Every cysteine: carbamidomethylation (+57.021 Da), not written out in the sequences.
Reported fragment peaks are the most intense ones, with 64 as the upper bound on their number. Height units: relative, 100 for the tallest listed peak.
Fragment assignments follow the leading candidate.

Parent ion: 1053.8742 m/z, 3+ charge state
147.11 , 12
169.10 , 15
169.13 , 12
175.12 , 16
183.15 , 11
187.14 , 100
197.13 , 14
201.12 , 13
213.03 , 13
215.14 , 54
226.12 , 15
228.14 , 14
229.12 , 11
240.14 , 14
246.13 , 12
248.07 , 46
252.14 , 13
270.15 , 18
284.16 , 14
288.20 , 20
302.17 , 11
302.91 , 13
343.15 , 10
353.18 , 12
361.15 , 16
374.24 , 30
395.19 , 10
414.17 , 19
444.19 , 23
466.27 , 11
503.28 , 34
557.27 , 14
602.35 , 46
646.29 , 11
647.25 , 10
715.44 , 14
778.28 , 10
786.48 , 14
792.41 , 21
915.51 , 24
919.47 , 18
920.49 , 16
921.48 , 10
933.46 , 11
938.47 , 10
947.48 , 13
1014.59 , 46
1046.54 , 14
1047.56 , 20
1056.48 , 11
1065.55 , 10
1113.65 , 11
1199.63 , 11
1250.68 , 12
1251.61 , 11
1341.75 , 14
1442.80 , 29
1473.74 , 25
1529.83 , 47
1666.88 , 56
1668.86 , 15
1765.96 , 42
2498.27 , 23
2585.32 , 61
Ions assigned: y1 +K 147.11; y3 +NL 374.24; y4 +E 503.28; y5 +V 602.35; y6 +I 715.44; y7 +A 786.48; y8 +E 915.51; y9 +V 1014.59; y10 +V 1113.65; y12 +DL 1341.75; y13 +T 1442.80; y14 +S 1529.83; y15 +H 1666.88; y16 +V 1765.96; y20(2+) 1047.56; y24 2498.27; y25 +S 2585.32; b2 +TL 215.14; b3 +S 302.17; b2-H2O 197.13; b3-H2O 284.16; b4-H2O 444.19; b5-H2O 557.27; a2 187.14; internal LS 201.12; internal NL 228.14; internal DL 229.12; internal SC 248.07; internal LSC 361.15
Hits:
#1 TLSCLSTSTDAASVVHSTDLVVEAIVENLK [99%]
Modifications: only the fixed ones
Mass error: -0.3 ppm
Cleavages seen: 19 of 29
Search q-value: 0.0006
Neutral mass: 3158.601 Da
Order not shown by the fragments: T1-L2, C4-L5, T7-D10, A11-V14, D19-L20, N28-L29

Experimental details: Organism: Cricetulus griseus. Sample conditions: strain: CHO cells; material: cells; extract: membrane fraction. The protease here was trypsin. The experiment used Q Exactive HF as its mass spectrometer. Fragment peaks have been charge-reduced to 1+ wherever their charge could be determined.